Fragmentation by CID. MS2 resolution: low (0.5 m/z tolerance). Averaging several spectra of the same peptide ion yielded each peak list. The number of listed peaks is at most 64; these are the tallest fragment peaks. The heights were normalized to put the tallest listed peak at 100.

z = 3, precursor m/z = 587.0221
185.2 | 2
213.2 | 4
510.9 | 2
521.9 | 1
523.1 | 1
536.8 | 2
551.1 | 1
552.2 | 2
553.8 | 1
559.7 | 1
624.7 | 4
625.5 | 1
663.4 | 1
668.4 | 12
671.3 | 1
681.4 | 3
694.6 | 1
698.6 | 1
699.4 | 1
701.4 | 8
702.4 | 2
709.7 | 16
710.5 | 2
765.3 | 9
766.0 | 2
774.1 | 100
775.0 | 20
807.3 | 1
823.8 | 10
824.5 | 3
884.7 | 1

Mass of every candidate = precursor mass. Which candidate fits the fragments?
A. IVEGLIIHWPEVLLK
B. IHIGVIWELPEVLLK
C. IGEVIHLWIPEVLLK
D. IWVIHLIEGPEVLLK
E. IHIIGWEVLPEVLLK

The answer is A. Looking at matched b and y ions, we get 11 for A, 3 for B, 5 for C, 6 for D and 3 for E.

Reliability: almost certain, 99%
Annotation: 213.2 -> b_2 | 624.7 -> y_10^2 | 701.4 -> y_12-NH3^2 | 709.7 -> y_12^2 | 765.3 -> y_13-H2O^2 | 774.1 -> y_13^2 | 823.8 -> y_14^2